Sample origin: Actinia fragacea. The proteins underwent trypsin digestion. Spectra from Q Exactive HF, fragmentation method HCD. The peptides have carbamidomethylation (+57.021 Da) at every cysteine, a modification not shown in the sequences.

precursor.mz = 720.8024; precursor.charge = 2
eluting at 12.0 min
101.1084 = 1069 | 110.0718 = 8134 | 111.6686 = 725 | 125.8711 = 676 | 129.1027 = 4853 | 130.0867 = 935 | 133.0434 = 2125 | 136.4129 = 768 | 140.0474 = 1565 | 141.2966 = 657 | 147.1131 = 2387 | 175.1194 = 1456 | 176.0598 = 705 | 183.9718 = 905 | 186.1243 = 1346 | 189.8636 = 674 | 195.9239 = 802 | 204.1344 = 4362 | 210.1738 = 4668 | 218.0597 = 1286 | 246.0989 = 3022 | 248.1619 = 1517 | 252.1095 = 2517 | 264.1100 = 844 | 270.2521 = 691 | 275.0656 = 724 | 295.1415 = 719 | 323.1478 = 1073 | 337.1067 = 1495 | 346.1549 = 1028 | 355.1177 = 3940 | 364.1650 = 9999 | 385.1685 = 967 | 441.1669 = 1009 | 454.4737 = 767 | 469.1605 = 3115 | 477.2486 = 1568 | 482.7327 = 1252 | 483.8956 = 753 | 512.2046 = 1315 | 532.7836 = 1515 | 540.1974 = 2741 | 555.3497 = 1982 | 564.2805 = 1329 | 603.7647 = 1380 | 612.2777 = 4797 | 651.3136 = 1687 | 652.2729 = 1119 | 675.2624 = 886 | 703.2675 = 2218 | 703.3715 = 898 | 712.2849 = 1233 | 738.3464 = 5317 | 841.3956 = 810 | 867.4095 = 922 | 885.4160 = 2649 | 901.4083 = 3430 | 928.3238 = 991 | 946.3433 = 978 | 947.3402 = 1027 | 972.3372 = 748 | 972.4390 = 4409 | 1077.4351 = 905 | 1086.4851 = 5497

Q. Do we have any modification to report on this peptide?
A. Modifications to report: none.

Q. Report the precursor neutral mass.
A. 1439.590 Da, where the mass equals 2 times (m/z − 1.00728).

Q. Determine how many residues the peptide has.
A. 13 residues.

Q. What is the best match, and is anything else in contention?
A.
1. GCHNAYSSSICGK	high

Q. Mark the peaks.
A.
imm(K)	101.11
imm(H)	110.07
y1-H2O	129.10
y1-NH3	130.09
imm(C(cam))	133.04
y1	147.11
y2-H2O	186.12
y2	204.13
b2	218.06
int HN	252.11
int HNA	323.15
b3-H2O	337.11
y3-H2O	346.15
b3	355.12
y3	364.17
a4	441.17
b4	469.16
y4	477.25
a5	512.20
b5	540.20
y5	564.28
y11-NH3 2+	603.76
y11 2+	612.28
y6	651.31
a6	675.26
b6	703.27
precursor-NH3 2+	712.28
y7	738.35
y8	901.41
b9-H2O	946.34
b9-NH3	947.34
y9	972.44
b10	1077.44
y10	1086.49

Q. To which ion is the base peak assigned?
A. It is y3 at m/z 364.1650: the last 3 residues (CGK), charge 1+.

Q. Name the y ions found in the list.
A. y1, y2, y3, y4, y5, y6, y7, y8, y9, y10 and y11.